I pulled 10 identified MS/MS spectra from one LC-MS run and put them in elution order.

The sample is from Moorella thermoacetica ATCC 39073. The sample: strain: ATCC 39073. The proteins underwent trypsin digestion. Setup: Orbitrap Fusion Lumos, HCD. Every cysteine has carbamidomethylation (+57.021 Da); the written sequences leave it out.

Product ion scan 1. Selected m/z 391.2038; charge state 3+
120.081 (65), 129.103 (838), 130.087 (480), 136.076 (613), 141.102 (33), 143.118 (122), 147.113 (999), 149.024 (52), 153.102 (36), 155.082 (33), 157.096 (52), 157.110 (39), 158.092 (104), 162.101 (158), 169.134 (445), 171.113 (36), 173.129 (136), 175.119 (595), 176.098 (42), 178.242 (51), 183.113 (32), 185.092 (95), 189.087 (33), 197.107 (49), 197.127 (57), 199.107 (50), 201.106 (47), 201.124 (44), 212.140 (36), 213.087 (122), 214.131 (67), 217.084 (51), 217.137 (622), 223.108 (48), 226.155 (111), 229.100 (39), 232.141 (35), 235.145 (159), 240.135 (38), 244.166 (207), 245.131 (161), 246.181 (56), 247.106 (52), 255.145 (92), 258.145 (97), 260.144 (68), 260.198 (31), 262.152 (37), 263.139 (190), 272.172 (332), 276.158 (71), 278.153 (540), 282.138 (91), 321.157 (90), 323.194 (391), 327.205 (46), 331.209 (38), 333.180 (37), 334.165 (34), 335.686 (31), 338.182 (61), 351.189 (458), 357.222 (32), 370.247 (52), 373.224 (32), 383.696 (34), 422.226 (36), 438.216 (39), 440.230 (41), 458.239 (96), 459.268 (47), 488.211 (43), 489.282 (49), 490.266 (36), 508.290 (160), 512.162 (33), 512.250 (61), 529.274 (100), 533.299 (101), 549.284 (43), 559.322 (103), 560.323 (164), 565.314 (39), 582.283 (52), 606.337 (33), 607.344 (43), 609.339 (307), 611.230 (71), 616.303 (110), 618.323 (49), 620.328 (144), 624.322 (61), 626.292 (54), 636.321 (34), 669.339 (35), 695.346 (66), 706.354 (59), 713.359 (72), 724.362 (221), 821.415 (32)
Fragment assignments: 175.119 = y1 +R | 338.182 = y2 +Y | 508.290 = y4 +GL | 609.339 = y5 +T | 724.362 = y6 +D | 821.415 = y7 +P | 214.131 = b2 +RG | 351.189 = b3 +H | 176.098 = b3++ | 282.138 = b5++ +PD | 157.110 = y1-H2O | 158.092 = y1-NH3 | 321.157 = y2-NH3 | 706.354 = y6-H2O | 197.107 = b2-NH3 | 333.180 = b3-H2O | 334.165 = b3-NH3 | 323.194 = a3 | 136.076 = Imm-Y
Peptide candidates:
#1 RGHPDTGLYR	very strong
Modifications: none; Monoisotopic mass: 1170.5894 Da; Species: Moorella thermoacetica
Probably co-isolated: KTPMPSQEPR [z=3] - 272.172 = y2 | 327.205 = b3 | 529.274 = y4 | 616.303 = y5 | 713.359 = y6

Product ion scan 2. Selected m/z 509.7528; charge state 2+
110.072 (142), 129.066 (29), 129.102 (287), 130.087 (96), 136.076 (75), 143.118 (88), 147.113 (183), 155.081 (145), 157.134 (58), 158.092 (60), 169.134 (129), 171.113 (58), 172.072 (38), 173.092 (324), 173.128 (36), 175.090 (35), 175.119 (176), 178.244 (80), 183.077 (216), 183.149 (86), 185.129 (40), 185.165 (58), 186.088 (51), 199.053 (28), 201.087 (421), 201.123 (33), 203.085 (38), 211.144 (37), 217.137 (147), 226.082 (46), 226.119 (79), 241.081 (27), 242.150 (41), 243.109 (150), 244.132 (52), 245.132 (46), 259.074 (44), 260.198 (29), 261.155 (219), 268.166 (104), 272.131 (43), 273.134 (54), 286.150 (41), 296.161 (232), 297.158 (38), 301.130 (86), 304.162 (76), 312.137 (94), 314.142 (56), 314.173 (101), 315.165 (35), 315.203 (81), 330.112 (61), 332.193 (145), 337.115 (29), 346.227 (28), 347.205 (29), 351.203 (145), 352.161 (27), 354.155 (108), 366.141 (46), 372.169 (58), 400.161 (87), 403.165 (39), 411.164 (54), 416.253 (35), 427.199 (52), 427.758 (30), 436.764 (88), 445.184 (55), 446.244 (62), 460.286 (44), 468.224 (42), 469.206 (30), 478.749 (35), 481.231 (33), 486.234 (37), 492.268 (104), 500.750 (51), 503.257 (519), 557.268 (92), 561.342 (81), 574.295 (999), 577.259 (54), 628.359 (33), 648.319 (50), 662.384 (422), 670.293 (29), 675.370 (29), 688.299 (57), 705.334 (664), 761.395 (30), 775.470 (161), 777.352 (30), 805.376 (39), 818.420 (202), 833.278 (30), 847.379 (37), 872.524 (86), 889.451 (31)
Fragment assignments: 147.113 = y1 +K | 261.155 = y2 +N | 332.193 = y3 +A | 503.257 = y5 +GN | 574.295 = y6 +A | 705.334 = y7 +M | 818.420 = y8 +L | 889.451 = y9 +A | 201.087 = b2 +EA | 314.173 = b3 +L | 129.102 = y1-H2O | 130.087 = y1-NH3 | 244.132 = y2-NH3 | 315.165 = y3-NH3 | 486.234 = y5-NH3 | 557.268 = y6-NH3 | 183.077 = b2-H2O | 296.161 = b3-H2O | 427.199 = b4-H2O | 670.293 = b7-NH3 | 173.092 = a2 | 500.750 = parent-H2O++ | 129.066 = int. AG | 157.134 = int. AL-CO | 158.092 = int. NA-CO | 172.072 = int. GN | 175.090 = int. MA-CO | 185.129 = int. AL | 186.088 = int. NA | 203.085 = int. MA | 217.137 = int. LM-CO | 243.109 = int. AGN | 245.132 = int. LM
Peptide candidates:
#1 EALMAGNANK	very strong
Modifications: none; Monoisotopic mass: 1017.4913 Da

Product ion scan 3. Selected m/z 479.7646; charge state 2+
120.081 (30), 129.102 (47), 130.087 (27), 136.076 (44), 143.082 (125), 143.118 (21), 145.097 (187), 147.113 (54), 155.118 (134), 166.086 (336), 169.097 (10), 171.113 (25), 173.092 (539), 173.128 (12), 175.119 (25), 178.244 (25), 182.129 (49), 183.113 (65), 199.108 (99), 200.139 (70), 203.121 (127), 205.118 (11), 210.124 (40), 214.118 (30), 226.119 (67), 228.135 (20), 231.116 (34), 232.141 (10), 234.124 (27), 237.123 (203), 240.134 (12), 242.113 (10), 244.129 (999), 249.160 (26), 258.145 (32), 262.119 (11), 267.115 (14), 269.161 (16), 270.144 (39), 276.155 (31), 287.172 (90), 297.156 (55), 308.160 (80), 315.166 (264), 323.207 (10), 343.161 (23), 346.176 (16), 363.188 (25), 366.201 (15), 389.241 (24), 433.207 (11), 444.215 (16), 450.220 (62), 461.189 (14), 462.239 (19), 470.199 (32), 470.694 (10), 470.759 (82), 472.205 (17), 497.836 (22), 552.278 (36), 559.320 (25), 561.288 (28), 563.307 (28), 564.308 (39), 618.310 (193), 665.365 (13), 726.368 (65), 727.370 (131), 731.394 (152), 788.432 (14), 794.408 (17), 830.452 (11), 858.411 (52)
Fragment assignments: 147.113 = y1 +K | 276.155 = y2 +E | 389.241 = y3 +L | 561.288 = y5 +GD | 618.310 = y6 +G | 731.394 = y7 +I | 366.201 = y7++ | 228.135 = b2 +QV | 129.102 = y1-H2O | 130.087 = y1-NH3 | 258.145 = y2-H2O | 210.124 = b2-H2O | 323.207 = b3-H2O | 552.278 = b6-H2O | 665.365 = b7-H2O | 794.408 = b8-H2O | 200.139 = a2 | 470.759 = parent-H2O++
Peptide candidates:
#1 QVIGGDLEK	very strong
Modifications: none; Monoisotopic mass: 957.5131 Da
Probably co-isolated: VMYISSEK [z=2] - 231.116 = b2 | 363.188 = y3 | 450.220 = y4 | 563.307 = y5 | 726.368 = y6

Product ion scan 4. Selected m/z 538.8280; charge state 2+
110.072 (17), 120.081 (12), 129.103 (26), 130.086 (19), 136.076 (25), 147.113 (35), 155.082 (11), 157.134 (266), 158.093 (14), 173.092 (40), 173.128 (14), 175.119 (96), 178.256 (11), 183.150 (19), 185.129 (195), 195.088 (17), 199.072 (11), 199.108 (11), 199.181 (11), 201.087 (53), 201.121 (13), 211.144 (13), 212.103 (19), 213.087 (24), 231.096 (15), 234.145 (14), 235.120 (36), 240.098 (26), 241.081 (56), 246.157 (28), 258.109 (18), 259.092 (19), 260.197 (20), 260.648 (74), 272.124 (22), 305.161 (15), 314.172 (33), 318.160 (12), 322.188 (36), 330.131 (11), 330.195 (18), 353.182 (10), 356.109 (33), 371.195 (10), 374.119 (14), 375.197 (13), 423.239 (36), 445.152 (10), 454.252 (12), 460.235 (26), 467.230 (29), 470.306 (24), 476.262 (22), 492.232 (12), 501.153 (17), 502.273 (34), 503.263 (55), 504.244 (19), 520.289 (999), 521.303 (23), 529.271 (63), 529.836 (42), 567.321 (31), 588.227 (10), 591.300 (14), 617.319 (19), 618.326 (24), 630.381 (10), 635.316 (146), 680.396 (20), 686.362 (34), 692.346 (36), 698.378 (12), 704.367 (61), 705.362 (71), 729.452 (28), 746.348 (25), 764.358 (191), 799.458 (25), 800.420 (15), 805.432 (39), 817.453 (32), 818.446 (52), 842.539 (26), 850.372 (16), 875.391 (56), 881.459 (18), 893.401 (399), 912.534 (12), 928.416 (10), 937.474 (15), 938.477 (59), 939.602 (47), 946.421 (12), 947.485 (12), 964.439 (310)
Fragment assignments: 147.113 = y1 +K | 260.197 = y2 +I | 630.381 = y5 +QEI | 729.452 = y6 +V | 842.539 = y7 +L | 939.602 = y8 +P | 470.306 = y8++ | 235.120 = b2 +HP | 704.367 = b6 | 817.453 = b7 +I | 129.103 = y1-H2O | 130.086 = y1-NH3 | 330.195 = b3-H2O | 686.362 = b6-H2O | 799.458 = b7-H2O | 800.420 = b7-NH3 | 912.534 = b8-H2O | 110.072 = Imm-H
Peptide candidates:
#1 HPLVQEIIK	strong
Modifications: none; Monoisotopic mass: 1075.6390 Da
Probably co-isolated: LAEEDPTFR [z=2] - 175.119 = y1 | 185.129 = b2 | 314.172 = b3 | 322.188 = y2 | 423.239 = y3 | 520.289 = y4 | 635.316 = y5 | 764.358 = y6 | 893.401 = y7 | 964.439 = y8

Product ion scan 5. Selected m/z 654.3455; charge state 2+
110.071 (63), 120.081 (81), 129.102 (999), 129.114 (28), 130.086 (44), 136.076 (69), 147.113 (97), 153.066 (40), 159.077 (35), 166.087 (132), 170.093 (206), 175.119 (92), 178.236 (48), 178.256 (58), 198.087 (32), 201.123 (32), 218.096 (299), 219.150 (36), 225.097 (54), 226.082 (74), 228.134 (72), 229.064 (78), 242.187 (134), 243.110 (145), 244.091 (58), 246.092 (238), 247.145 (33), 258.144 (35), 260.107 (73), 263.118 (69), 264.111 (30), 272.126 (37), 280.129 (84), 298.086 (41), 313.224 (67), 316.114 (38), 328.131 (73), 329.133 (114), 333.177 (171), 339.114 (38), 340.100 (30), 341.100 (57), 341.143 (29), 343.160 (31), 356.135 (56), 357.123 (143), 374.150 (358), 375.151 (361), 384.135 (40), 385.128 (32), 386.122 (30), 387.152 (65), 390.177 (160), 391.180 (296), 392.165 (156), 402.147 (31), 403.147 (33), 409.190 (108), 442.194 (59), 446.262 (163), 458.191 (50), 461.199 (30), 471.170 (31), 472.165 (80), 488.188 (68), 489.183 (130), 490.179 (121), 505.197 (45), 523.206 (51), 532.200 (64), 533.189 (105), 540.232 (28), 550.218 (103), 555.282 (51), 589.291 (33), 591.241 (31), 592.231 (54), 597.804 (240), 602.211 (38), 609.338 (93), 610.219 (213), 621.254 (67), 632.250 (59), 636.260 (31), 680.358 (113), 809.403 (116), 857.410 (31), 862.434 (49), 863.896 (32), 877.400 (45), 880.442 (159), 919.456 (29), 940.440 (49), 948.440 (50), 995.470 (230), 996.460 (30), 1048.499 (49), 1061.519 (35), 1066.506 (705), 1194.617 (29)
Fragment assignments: 147.113 = y1 +K | 333.177 = y3 +GE | 446.262 = y4 +L | 680.358 = y6 +AY | 809.403 = y7 +E | 880.442 = y8 +A | 995.470 = y9 +D | 1066.506 = y10 +A | 597.804 = y11++ +K | 242.187 = b2 +LK | 313.224 = b3 +A | 862.434 = b8 | 129.102 = y1-H2O | 130.086 = y1-NH3 | 258.144 = y2-H2O | 1048.499 = y10-H2O | 589.291 = y11-NH3++ | 272.126 = int. AEA | 316.114 = int. DAE | 387.152 = int. ADAE | 136.076 = Imm-Y
Peptide candidates:
#1 LKADAEAYLGEK	very strong
Modifications: none; Monoisotopic mass: 1306.6769 Da

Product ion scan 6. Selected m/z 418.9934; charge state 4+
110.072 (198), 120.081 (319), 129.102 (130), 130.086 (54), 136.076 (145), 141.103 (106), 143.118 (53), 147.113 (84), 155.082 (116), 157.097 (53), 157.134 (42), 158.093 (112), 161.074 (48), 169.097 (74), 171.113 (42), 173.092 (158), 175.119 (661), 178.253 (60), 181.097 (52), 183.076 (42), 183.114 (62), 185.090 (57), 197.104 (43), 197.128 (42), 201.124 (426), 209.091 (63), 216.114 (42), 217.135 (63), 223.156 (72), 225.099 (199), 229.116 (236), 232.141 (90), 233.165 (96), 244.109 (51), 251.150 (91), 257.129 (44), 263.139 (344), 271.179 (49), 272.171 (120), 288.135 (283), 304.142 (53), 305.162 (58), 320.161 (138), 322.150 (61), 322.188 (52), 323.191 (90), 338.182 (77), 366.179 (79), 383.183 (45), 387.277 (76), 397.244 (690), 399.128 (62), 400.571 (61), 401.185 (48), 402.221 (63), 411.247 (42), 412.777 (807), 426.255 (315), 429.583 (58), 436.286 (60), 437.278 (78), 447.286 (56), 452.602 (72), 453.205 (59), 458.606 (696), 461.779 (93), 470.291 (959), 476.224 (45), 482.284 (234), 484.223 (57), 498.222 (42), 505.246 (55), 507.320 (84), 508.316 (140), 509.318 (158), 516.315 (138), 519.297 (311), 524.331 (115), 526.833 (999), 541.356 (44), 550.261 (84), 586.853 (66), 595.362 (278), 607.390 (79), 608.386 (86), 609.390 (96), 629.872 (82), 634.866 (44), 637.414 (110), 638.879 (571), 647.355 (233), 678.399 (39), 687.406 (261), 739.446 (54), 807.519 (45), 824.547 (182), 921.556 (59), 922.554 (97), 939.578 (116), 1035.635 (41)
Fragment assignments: 175.119 = y1 +R | 272.171 = y2 +P | 541.356 = y4 +LR | 271.179 = y4++ | 824.547 = y7 +GIL | 412.777 = y7++ | 939.578 = y8 +D | 470.291 = y8++ | 526.833 = y9++ +L | 595.362 = y10++ +H | 397.244 = y10+++ | 638.879 = y11++ +S | 426.255 = y11+++ | 687.406 = y12++ +P | 458.606 = y12+++ | 482.284 = y13+++ +A | 229.116 = b2 +VE | 158.093 = y1-NH3 | 411.247 = y3-NH3 | 524.331 = y4-NH3 | 637.414 = y5-NH3 | 807.519 = y7-NH3 | 921.556 = y8-H2O | 922.554 = y8-NH3 | 461.779 = y8-NH3++ | 1035.635 = y9-NH3 | 586.853 = y10-NH3++ | 629.872 = y11-H2O++ | 678.399 = y12-H2O++ | 201.124 = a2 | 141.103 = int. AP-CO | 143.118 = int. GI-CO | 157.097 = int. PS-CO | 169.097 = int. AP | 171.113 = int. GI | 185.090 = int. PS | 197.104 = int. SH-CO | 223.156 = int. HL-CO | 225.099 = int. SH | 251.150 = int. HL | 304.142 = int. PSH-H2O | 322.150 = int. PSH | 338.182 = int. SHL | 366.179 = int. HLD | 550.261 = int. PSHLD | 110.072 = Imm-H
Peptide candidates:
#1 VEAPSHLDGILLRPR	very strong
Modifications: none; Monoisotopic mass: 1671.9420 Da

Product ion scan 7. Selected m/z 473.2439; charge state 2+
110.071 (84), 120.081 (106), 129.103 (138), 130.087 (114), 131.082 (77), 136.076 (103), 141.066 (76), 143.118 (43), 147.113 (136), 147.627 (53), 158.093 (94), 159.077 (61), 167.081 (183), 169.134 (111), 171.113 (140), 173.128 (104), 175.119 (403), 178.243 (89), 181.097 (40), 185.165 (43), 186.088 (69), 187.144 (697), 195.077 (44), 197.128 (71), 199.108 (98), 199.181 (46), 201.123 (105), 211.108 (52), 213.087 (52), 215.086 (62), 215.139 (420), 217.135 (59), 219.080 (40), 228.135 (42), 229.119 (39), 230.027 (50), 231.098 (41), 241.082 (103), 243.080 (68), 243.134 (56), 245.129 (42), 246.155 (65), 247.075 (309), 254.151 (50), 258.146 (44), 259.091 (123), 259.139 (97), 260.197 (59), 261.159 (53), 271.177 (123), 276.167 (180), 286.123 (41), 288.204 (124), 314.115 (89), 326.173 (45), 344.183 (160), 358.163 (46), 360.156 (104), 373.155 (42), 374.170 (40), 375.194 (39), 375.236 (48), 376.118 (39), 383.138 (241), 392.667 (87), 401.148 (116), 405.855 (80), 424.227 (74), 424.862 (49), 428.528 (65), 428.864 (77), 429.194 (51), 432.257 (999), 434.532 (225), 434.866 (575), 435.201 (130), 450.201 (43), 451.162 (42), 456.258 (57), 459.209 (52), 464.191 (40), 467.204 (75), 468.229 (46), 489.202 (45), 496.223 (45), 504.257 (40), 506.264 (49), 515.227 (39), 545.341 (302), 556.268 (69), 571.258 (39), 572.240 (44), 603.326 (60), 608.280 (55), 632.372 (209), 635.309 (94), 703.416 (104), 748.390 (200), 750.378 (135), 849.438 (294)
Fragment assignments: 175.119 = y1 +R | 276.167 = y2 +T | 375.236 = y3 +V | 432.257 = y4 +G | 545.341 = y5 +L | 632.372 = y6 +S | 703.416 = y7 +A | 243.080 = b2 +[Gln->pyro-Glu]-QM | 314.115 = b3 +A | 401.148 = b4 +S | 571.258 = b6 +LG | 158.093 = y1-NH3 | 259.139 = y2-NH3 | 383.138 = b4-H2O | 496.223 = b5-H2O | 215.086 = a2 | 286.123 = a3 | 373.155 = a4 | 258.146 = int. SLG
Peptide candidates:
#1 [Gln->pyro-Glu]-QMASLGVTR	very strong
Modifications: cyclisation to pyroglutamate on the N-terminus; Monoisotopic mass: 944.4750 Da; Species: Moorella thermoacetica

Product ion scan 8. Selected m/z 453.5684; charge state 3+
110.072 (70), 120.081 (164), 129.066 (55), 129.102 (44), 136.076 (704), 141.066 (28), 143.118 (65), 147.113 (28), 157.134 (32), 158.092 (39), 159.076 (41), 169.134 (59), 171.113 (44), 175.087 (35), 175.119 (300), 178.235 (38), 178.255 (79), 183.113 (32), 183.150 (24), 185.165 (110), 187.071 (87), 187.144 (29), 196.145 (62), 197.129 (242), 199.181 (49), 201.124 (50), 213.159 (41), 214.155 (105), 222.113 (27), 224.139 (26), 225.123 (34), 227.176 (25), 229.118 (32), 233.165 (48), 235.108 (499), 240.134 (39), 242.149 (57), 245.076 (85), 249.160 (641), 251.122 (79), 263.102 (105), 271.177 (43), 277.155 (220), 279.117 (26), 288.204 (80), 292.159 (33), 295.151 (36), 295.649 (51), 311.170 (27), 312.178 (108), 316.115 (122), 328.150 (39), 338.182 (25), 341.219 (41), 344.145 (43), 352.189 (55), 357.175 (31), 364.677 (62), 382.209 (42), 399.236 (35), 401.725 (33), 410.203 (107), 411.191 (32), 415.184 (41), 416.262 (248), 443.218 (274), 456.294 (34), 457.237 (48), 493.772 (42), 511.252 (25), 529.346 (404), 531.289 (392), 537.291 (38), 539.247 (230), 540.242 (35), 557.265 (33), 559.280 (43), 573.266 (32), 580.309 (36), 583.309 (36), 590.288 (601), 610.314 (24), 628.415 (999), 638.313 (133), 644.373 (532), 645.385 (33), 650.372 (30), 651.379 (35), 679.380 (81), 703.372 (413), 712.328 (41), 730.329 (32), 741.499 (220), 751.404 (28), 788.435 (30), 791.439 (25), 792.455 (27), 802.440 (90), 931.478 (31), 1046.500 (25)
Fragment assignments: 175.119 = y1 +R | 312.178 = y2 +H | 443.218 = y3 +M | 222.113 = y3++ | 590.288 = y4 +F | 295.649 = y4++ | 703.372 = y5 +L | 352.189 = y5++ | 802.440 = y6 +V | 401.725 = y6++ | 931.478 = y7 +E | 1046.500 = y8 +D | 559.280 = y9++ +A | 242.149 = b2 +QI | 557.265 = b5 +ADE | 158.092 = y1-NH3 | 295.151 = y2-NH3 | 573.266 = y4-NH3 | 457.237 = y7-H2O++ | 224.139 = b2-H2O | 225.123 = b2-NH3 | 410.203 = b4-H2O | 411.191 = b4-NH3 | 539.247 = b5-H2O | 638.313 = b6-H2O | 751.404 = b7-H2O | 214.155 = a2 | 316.115 = int. ADE | 344.145 = int. DEV | 415.184 = int. ADEV | 110.072 = Imm-H | 120.081 = Imm-F
Peptide candidates:
#1 QIADEVLFMHR	very strong
Modifications: none; Monoisotopic mass: 1357.6813 Da; Species: Moorella thermoacetica
Probably co-isolated: YLVLQLR [z=2] - 277.155 = b2 | 288.204 = y2 | 416.262 = y3 | 529.346 = y4 | 628.415 = y5 | 741.499 = y6

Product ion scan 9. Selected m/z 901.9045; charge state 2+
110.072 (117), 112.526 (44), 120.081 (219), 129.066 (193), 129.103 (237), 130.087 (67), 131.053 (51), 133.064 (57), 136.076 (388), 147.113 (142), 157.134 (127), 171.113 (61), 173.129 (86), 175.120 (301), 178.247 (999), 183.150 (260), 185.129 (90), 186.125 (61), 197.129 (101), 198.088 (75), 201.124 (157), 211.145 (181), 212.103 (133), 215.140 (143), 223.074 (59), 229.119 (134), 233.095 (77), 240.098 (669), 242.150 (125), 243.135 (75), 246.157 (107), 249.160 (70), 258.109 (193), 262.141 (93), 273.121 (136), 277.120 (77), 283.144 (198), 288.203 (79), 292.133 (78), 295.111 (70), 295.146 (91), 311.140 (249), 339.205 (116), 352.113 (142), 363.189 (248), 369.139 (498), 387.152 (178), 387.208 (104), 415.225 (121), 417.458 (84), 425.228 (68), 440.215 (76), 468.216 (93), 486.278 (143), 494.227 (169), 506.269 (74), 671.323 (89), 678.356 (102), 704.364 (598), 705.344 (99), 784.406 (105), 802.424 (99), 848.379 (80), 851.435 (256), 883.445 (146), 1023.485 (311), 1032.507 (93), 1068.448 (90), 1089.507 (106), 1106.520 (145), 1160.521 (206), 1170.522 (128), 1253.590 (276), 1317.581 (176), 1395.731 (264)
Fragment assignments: 147.113 = y1 +K | 262.141 = y2 +D | 363.189 = y3 +T | 494.227 = y4 +M | 704.364 = y6 +PL | 851.435 = y7 +F | 1023.485 = y9 +GD | 1170.522 = y10 +M[Oxidation] | 1317.581 = y11 +F | 258.109 = b2 +EQ | 387.152 = b3 +E | 129.103 = y1-H2O | 130.087 = y1-NH3 | 1106.520 = y10-CH4SO | 1253.590 = y11-CH4SO | 240.098 = b2-H2O | 369.139 = b3-H2O | 120.081 = Imm-F
Peptide candidates:
#1 EQEVFM[Oxidation]GDFPLMTDK	very strong
Modifications: oxidation on M6; Monoisotopic mass: 1801.7903 Da

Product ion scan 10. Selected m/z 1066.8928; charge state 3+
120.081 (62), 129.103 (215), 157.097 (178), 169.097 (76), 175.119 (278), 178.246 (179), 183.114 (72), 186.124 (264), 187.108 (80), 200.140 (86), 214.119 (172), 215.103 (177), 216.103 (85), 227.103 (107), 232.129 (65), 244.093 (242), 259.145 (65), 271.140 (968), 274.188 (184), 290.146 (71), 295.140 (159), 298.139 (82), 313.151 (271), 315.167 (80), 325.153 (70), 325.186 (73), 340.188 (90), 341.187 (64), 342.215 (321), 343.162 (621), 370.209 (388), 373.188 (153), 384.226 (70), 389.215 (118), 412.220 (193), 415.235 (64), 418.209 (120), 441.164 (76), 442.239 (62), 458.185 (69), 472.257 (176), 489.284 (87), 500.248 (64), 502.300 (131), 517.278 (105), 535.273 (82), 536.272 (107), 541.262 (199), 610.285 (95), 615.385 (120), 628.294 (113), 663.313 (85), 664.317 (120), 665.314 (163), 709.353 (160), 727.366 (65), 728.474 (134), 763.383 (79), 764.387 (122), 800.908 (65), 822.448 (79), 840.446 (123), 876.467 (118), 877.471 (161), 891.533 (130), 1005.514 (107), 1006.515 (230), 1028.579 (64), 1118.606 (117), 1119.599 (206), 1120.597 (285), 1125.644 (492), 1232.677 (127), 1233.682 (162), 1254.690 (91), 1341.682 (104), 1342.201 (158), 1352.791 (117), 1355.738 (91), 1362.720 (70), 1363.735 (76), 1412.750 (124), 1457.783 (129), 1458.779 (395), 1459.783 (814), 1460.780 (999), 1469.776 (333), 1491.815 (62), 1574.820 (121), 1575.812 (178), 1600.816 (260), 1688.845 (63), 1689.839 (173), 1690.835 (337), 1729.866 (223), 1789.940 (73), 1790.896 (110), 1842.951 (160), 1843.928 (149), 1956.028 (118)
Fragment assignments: 175.119 = y1 +R | 290.146 = y2 +D | 389.215 = y3 +V | 502.300 = y4 +I | 615.385 = y5 +L | 728.474 = y6 +L | 891.533 = y7 +Y | 1028.579 = y8 +H | 1125.644 = y9 +P | 1254.690 = y10 +E | 1355.738 = y11 +T | 1412.750 = y12 +G | 1600.816 = y14 +MG | 800.908 = y14++ | 1842.951 = y16 +LE | 1956.028 = y17 +L | 1341.682 = y24++ | 157.097 = b2 +GV | 271.140 = b3 +N | 370.209 = b4 +V | 517.278 = b5 +F | 1729.866 = b16 | 1843.928 = b18 +GG | 500.248 = b5-NH3 | 129.103 = a2 | 342.215 = a4 | 489.284 = a5 | 295.140 = int. PSQ-H2O | 313.151 = int. PSQ | 315.167 = int. SQV | 412.220 = int. PSQV | 541.262 = int. PSQVE | 628.294 = int. PSQVES | 120.081 = Imm-F
Peptide candidates:
#1 GVNVFPSQVESVLLEMGGTEPHYLLIVDR	very strong
Modifications: none; Monoisotopic mass: 3197.6431 Da; Species: Moorella thermoacetica